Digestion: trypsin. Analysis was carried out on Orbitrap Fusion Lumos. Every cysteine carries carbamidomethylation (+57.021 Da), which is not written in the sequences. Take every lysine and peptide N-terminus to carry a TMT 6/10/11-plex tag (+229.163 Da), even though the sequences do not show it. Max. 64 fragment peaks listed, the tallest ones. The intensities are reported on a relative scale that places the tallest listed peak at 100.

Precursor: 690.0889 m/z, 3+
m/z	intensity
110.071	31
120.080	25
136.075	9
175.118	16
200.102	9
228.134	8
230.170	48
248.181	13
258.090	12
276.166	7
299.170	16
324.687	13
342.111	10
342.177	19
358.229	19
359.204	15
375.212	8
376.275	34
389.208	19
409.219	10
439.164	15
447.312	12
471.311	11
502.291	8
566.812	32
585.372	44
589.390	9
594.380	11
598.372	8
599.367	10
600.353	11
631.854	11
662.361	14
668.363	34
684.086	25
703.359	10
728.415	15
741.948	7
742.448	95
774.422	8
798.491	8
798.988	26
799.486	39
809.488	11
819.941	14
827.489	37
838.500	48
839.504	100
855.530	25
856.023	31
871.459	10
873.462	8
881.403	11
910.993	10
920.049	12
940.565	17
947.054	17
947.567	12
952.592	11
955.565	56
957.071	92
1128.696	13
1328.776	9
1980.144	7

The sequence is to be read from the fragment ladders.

Charge 3+ and m/z 690.0889 put the neutral mass of the precursor at 2067.245 Da.

y series, read from the C-terminus, beginning at water plus a proton (19.018):
y1 175.118: +156.100 = R
y3 359.204: +184.086 = possibly P + S
y5 585.372: +226.168 = a gap consistent with L/I + L/I
y? 1128.696: +543.324 = possibly K(+229.16) + W
How far from the last y ion to MH+? 939.56 = unidentified residues

b ladder (N-terminus first), start = proton (1.007):
b1 358.229: +357.222 = Q with the terminal +229.16
b2 471.311: +113.082 = L/I
b3 600.353: +129.042 = E
b4 728.415: +128.062 = Q
b5 827.489: +99.074 = V
b6 940.565: +113.076 = L/I

Together the steps give QLEQVL<gap 543.324><gap 226.168><gap 184.086>R, with each open stretch written as its mass. Leu and Ile weigh the same, so both are written L.

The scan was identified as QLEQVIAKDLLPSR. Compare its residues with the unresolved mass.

543.324 = AK[+229.1629]D (calculated 543.322)
226.168 = LL (calculated 226.168)
184.086 = PS (calculated 184.085)
Peptide mass: 2067.246 Da (calculated).

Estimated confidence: firm
Peak identities: 742.448 is b9^2 | 230.170 is cleaved tag | 585.372 is y5 | 799.486 is y12^2 | 827.489 is b5 | 856.023 is y13^2 | 798.988 is b10^2 | 684.086 is p-H2O^3 | 855.530 is b11^2 | 342.177 is y3-NH3 | 358.229 is b1 | 940.565 is b6 | 175.118 is y1 | 359.204 is y3 | 728.415 is b4 | 1128.696 is y8 | 947.567 is b13^2 | 600.353 is b3 | 471.311 is b2 | 228.134 is y4-NH3^2